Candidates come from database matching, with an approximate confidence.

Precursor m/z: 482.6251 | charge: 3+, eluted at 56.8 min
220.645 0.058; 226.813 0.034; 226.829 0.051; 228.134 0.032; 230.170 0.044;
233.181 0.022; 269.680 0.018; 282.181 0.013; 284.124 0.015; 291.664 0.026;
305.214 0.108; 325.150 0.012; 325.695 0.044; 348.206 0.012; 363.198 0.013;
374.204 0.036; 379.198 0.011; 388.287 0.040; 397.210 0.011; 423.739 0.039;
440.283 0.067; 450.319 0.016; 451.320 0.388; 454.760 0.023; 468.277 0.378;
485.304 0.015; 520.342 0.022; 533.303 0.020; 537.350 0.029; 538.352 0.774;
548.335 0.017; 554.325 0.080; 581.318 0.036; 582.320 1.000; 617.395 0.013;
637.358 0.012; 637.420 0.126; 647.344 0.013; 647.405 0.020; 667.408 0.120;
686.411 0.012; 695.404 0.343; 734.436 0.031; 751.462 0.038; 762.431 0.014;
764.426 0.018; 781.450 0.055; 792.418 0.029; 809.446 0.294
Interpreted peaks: {"228.134": "int. NL", "269.680": "y_2 2+", "305.214": "tag ion", "440.283": "a_1", "451.320": "y_1", "468.277": "b_1", "520.342": "y_2-H2O", "538.352": "y_2", "554.325": "a_2", "582.320": "b_2", "637.420": "y_3", "667.408": "a_3", "695.404": "b_3", "734.436": "y_4-NH3", "751.462": "y_4", "781.450": "a_4", "792.418": "b_4-NH3", "809.446": "b_4"}
Leading candidate: (tmtpro)-YNLNVSK(tmtpro) 99%
Formula: C53[13C]14H110N12[15N]4O18
Precursor error: -0.0 ppm
Matched intensity: 84%
Cleavages seen: 6 of 6
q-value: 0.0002
Species: Bdellovibrio bacteriovorus
Measured neutral mass: 1444.853 Da
Residues whose order the peaks leave open: none

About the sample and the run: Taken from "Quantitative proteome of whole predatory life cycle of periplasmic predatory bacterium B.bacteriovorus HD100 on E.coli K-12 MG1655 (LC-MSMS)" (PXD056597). Organism of origin: Bdellovibrio bacteriovorus HD100. Sample details: strain: HD100 and K-12 MG1655; material: cell pellet; genotype: wild type; medium: Ca/HEPES buffer. Proteins were digested with trypsin. Acquired on Orbitrap Fusion Lumos.